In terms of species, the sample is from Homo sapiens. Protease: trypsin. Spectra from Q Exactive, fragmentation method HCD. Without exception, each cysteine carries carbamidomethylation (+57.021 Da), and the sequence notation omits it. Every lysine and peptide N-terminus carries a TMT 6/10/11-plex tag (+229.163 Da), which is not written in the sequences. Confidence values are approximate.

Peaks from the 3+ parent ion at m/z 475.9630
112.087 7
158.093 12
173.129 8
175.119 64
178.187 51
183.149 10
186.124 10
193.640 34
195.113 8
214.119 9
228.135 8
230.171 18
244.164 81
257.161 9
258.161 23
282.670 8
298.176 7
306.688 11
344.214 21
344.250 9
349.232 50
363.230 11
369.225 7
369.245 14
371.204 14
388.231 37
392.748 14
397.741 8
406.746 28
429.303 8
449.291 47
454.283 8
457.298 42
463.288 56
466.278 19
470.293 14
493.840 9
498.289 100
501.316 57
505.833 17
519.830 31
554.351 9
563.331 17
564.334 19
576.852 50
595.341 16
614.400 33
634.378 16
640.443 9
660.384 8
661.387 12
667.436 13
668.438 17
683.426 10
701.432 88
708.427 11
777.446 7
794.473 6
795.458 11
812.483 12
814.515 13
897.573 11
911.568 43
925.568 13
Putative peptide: REPLSLINVR 0.99
Elemental formula: C60[13C]4H113N18[15N]O17
Monoisotopic mass: 1424.8666 Da
Error: +0.4 ppm
Intensity explained: 62%
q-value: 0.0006
What each peak is: y1 at 175.119, y3 at 388.231, y4 at 501.316, y5 at 614.400, y6 at 701.432, y7 at 814.515, y8 at 911.568, b1++ at 193.640, b2++ at 258.161, b3++ at 306.688, b4++ at 363.230, b5 at 812.483, b5++ at 406.746, b6 at 925.568, b6++ at 463.288, b7++ at 519.830, b8++ at 576.852, y1-NH3 at 158.093, y2-NH3 at 257.161, y3-NH3 at 371.204, y6-H2O at 683.426, b2-NH3 at 498.289, b3-NH3 at 595.341, b3-NH3++ at 298.176, b4-NH3 at 708.427, b5-H2O at 794.473, b5-NH3 at 795.458, b5-H2O++ at 397.741, b6-H2O++ at 454.283, a6 at 897.573, p-NH3+++ at 470.293, int. NV-CO at 186.124, int. NV at 214.119, int. IN at 228.135, R-NH3 immonium at 112.087, intact tag at 230.171
Apparently also in the isolation window: NLPLPPPPPPR (3+), giving y3 at 369.225, b2 at 457.298, y4 at 466.278, b3 at 554.351, y5 at 563.331, y6 at 660.384, b4 at 667.436